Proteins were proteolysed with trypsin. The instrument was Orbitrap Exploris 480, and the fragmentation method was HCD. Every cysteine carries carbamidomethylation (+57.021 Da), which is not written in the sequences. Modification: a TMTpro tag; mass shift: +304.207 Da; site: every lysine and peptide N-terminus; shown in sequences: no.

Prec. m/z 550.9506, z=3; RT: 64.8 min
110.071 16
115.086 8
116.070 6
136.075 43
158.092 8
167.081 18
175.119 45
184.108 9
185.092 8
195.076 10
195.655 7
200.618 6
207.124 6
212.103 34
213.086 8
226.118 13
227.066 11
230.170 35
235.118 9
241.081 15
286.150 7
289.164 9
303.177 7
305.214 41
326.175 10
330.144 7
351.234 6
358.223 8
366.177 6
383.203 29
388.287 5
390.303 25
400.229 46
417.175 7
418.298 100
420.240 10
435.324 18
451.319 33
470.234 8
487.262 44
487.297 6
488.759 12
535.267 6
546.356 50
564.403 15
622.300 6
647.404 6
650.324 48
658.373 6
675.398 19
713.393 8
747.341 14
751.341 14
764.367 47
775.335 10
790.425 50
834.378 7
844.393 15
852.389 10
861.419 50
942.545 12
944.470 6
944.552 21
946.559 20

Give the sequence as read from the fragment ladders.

Precursor (3+) at m/z 550.9506: neutral mass 1649.830 Da.

The y series is read from the C-terminus and starts from water plus a proton (19.018):
y1 175.119: +156.101 = R
y2 303.177: +128.058 = Q
y3 400.229: +97.052 = P
y4 487.262: +87.033 = S
y5 650.324: +163.062 = Y
y6 764.367: +114.043 = N
y7 861.419: +97.052 = P
From the end of the y ladder to the whole peptide (MH+): 789.42 = an unread stretch

b series, reading in from the N-terminus, initial value a proton (1.007):
b1 418.298: +417.291 = L/I with the terminal +304.21
b2 546.356: +128.058 = Q
b3 675.398: +129.042 = E
b4 790.425: +115.027 = D

The matched sequence, LQEDPNYSPQR, has a theoretical mass of 1649.833 Da. Telling L from I takes more than these masses.

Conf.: very strong, 99%
Fragment assignments:
* 136.075 = imm(Y)
* 158.092 = y1-NH3
* 167.081 = SP-H2O internal
* 175.119 = y1
* 184.108 = PN-CO internal
* 185.092 = SP internal
* 200.618 = y3++
* 212.103 = PN internal
* 213.086 = DP internal
* 226.118 = PQ internal
* 286.150 = y2-NH3
* 303.177 = y2
* 305.214 = whole tag
* 383.203 = y3-NH3
* 390.303 = a1
* 400.229 = y3
* 418.298 = b1
* 470.234 = y4-NH3
* 487.262 = y4
* 546.356 = b2
* 647.404 = a3
* 650.324 = y5
* 658.373 = b3-NH3
* 675.398 = b3
* 747.341 = y6-NH3
* 764.367 = y6
* 790.425 = b4
* 844.393 = y7-NH3
* 861.419 = y7